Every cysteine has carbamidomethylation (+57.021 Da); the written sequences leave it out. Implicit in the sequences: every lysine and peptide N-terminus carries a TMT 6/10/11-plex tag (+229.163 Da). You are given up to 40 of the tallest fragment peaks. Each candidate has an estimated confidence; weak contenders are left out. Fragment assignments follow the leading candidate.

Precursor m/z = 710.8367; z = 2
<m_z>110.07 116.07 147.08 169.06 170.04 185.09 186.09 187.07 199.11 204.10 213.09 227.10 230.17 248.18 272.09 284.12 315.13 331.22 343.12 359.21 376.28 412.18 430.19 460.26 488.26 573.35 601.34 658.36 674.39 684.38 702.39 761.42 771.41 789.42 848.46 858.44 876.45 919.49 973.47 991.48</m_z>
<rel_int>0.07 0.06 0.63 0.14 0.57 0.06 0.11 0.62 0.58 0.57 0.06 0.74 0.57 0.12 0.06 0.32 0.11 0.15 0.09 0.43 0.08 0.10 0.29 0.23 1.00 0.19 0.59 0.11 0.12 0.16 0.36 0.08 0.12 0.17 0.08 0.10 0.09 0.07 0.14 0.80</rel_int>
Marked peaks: 147.08 [y1], 204.10 [y2], 430.19 [y4], 359.21 [b1], 488.26 [b2], 601.34 [b3], 702.39 [b4], 789.42 [b5], 876.45 [b6], 991.48 [b7], 186.09 [y2-H2O], 187.07 [y2-NH3], 315.13 [y3-H2O], 412.18 [y4-H2O], 684.38 [b4-H2O], 771.41 [b5-H2O], 858.44 [b6-H2O], 973.47 [b7-H2O], 331.22 [a1], 460.26 [a2], 573.35 [a3], 674.39 [a4], 761.42 [a5], 848.46 [a6], 185.09 [internal DP-CO], 199.11 [internal PE-CO], 213.09 [internal DP], 227.10 [internal PE], 284.12 [internal PEG], 230.17 [cleaved tag]
Call: EELTSSDPEGQ (0.99)
Chemical formula: C55[13C]4H94N13[15N]O26
Calculated mass: 1419.6568 Da
Intensity explained: 88%
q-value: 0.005
Protein match: Glycophorin-binding protein 130 (GBP130, Q8I6U8)
Organism: Plasmodium falciparum
Specificity: one end was not made by the enzyme
Residues the ladder does not order: P8-E9

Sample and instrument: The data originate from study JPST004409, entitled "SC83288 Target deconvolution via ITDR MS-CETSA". This sample is of Plasmodium falciparum origin. The sample: run type: fraction series; material: live cells; treatment: SC83288 dose series and vehicle (DMSO); thermal challenge temperature: 37 °C; TMT channels: 10-point SC83288 concentration range and DMSO; fraction: 8. Digestion enzyme: trypsin. Acquisition details: instrument Q Exactive, fragmentation HCD.